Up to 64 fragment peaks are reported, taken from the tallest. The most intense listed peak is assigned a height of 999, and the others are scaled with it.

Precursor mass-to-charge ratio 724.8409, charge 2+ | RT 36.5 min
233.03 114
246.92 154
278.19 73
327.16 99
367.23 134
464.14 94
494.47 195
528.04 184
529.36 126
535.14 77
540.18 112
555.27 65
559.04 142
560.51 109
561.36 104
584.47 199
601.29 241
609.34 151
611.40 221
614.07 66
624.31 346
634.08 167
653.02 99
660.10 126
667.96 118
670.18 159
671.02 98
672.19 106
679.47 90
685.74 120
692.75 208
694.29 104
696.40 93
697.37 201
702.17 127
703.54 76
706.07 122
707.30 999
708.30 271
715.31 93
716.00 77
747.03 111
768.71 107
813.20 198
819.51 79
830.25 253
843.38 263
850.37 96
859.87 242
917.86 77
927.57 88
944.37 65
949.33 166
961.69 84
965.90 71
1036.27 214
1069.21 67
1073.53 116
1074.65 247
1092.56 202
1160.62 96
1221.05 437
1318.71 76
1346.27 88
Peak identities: 601.29 y4, 611.40 y9^2, 702.17 y5, 716.00 prec-H2O^2, 830.25 y6 or b7-H2O, 944.37 y7-NH3, 1074.65 y8, 1318.71 y10-NH3
Best candidate: INM[Oxidation]IMQTC[Carbamidomethyl]FFK
Match probability: 98%
Formula: C64H101N15O17S3
Calculated mass: 1447.6662 Da
Mass error: +0.7 ppm
Matched intensity: 13%
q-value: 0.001
Source protein: Pyruvate flavodoxin/ferredoxin oxidoreductase domain protein (Amuc_0799, B2UQ98)
Observed mass: 1447.667 Da
Order not shown by the fragments: I1-N2, I4-Q6, C8-K11

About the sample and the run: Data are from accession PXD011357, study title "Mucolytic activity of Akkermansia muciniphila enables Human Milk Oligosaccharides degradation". The sample analysed here came from Akkermansia muciniphila ATCC BAA-835. Sample details: strain: Muc T (ATCC BAA-835); material: cells; genotype: wild type; medium: basal medium with 0.5% purified mucin; time: 15 h. Proteolysis was carried out with trypsin. Acquisition details: instrument LTQ Orbitrap, fragmentation CID. Fragments were measured at unit resolution, so match them within 0.5 m/z.